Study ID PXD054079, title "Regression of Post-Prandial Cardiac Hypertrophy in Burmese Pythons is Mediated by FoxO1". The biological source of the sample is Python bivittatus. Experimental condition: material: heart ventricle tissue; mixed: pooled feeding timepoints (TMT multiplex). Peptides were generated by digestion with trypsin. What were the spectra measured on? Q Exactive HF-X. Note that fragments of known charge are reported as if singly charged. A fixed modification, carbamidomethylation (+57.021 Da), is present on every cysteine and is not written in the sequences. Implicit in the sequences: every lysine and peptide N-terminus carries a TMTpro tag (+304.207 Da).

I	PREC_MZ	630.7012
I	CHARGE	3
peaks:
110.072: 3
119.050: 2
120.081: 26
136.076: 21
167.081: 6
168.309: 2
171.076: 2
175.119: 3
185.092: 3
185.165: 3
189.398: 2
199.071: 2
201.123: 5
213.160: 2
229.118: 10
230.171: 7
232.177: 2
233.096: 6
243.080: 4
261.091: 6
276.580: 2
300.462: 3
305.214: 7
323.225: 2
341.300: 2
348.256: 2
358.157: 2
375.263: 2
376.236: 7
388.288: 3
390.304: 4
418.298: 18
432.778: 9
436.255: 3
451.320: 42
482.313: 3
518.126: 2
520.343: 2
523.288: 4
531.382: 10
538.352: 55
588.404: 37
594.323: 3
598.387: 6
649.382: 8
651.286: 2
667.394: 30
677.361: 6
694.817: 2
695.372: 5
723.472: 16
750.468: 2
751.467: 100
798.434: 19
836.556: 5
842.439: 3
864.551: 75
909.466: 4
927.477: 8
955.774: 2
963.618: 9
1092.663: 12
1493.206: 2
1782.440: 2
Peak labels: 451.320 -> y(1)+ +K; 538.352 -> y(2)+ +S; 667.394 -> y(3)+ +Q[+0.9840]; 798.434 -> y(4)+ +M; 927.477 -> y(5)+ +E; 418.298 -> b(1)+ +I; 531.382 -> b(2)+ +L; 588.404 -> b(3)+ +G; 751.467 -> b(4)+ +Y; 864.551 -> b(5)+ +I; 963.618 -> b(6)+ +V; 1092.663 -> b(7)+ +E; 520.343 -> y(2)-H2O+; 649.382 -> y(3)-H2O+; 909.466 -> y(5)-H2O+; 390.304 -> a(1)+; 723.472 -> a(4)+; 836.556 -> a(5)+; 185.165 -> int. IV-CO; 201.123 -> int. VE-CO; 213.160 -> int. IV; 229.118 -> int. VE; 233.096 -> int. EM-CO; 243.080 -> int. EM-H2O; 261.091 -> int. EM; 136.076 -> immonium Y; 305.214 -> tag ion
Proposed peptide: ILGYIVEMQ[+0.9840]SK
How sure: firm, 99%
Also possible: none
PTMs: deamidation on Q9
Elemental formula: C74[13C]14H146N14[15N]4O24S
Intensity explained: 79%
Cleavages seen: 10 of 10
Source protein: Titin (TTN, A0A9F5I8Y1)
Position in protein: 21374-21384
Taxon: Python bivittatus